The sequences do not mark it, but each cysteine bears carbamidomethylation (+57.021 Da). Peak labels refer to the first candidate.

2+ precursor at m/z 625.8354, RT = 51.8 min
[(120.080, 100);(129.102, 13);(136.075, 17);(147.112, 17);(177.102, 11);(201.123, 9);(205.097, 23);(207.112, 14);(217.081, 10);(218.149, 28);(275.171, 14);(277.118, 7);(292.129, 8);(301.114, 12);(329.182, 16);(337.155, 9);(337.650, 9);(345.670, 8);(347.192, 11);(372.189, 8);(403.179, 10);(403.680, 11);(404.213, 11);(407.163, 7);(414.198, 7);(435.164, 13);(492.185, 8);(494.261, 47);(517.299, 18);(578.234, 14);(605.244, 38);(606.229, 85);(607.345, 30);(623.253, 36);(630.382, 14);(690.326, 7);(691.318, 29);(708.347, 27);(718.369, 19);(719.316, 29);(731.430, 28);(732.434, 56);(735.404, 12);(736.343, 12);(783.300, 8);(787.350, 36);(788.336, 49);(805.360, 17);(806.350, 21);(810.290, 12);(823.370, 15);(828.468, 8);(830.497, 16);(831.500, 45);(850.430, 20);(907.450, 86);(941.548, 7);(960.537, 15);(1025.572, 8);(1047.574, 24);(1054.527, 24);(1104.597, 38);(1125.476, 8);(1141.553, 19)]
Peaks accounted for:
* 147.112 = y1 +K
* 218.149 = y2 +A
* 275.171 = y3 +G
* 404.213 = y4 +E
* 517.299 = y5 +L
* 630.382 = y6 +I
* 731.430 = y7 +T
* 830.497 = y8 +V
* 205.097 = b2 +FG
* 292.129 = b3 +S
* 129.102 = y1-H2O
* 201.123 = y2-NH3
* 177.102 = a2
* 120.080 = imm. F
Likeliest peptide: FGSEVTILEGAK
Confidence in the match: 0.99
Modified residues: none
Chemical formula: C56H91N13O19
Theoretical neutral mass: 1249.6554 Da
Bonds covered: 10 of 11

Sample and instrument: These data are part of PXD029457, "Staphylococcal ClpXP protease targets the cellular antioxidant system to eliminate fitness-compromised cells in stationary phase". The sample under study is from Staphylococcus aureus. The study asks how Staphylococcus aureus maintains population fitness in stationary phase after growth with excess glucose, proposing that acetate-induced protein damage triggers ClpXP-dependent cell death by degrading antioxidant capacity. Proteomes of a clpP mutant and wild type were compared in stationary phase, with three biological replicates per group. The proteins had been digested by trypsin. The mass spectrometer was Orbitrap Fusion Lumos.